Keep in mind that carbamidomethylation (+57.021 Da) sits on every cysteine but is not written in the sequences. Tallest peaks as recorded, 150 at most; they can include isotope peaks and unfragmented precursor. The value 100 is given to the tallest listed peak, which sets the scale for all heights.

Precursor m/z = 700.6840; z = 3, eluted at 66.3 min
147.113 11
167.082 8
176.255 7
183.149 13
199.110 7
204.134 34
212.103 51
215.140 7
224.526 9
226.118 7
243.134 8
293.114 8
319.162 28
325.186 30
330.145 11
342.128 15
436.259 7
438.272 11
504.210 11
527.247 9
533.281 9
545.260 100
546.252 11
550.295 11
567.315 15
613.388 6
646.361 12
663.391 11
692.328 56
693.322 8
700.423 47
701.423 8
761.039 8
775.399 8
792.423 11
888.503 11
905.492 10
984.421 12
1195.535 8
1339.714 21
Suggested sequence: GPAPLNLEIPNYEFPEDGK
Confidence in the match: 99%
Elemental formula: C96H142N22O31 | Intensity explained: 74% | Bond coverage: 12 of 18 | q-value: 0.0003 | Protein's organism: Sordaria macrospora | Stretches of unproven order: G1-A3, P4-L5, P10-N11, Y12-E13, P15-E16
Assigned peaks: y1 at 147.113; y2 at 204.134; internal PN at 212.103; internal LE-CO at 215.140; b3 at 226.118; internal LE at 243.134; internal YE at 293.114; y3 at 319.162; internal PLN at 325.186; internal PED at 342.128; b5 at 436.259; internal PLNL at 438.272; internal PNYE at 504.210; y5-H2O at 527.247; b6-NH3 at 533.281; y5 at 545.260; b6 at 550.295; internal PLNLE at 567.315; b7-NH3 at 646.361; b7 at 663.391; y6 at 692.328; b8-NH3 at 775.399; b8 at 792.423; b9 at 905.492; y8 at 984.421; y10 at 1195.535

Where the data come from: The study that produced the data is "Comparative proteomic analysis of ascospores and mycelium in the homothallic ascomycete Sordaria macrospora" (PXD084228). Organism of origin: Sordaria macrospora. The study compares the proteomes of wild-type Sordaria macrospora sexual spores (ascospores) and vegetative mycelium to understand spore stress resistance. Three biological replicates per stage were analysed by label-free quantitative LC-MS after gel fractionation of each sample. Conditions of this sample: genotype: wild type; medium: SWG medium. The peptides come from proteins digested with trypsin. Spectra were acquired by HCD fragmentation; the instrument was Q Exactive HF.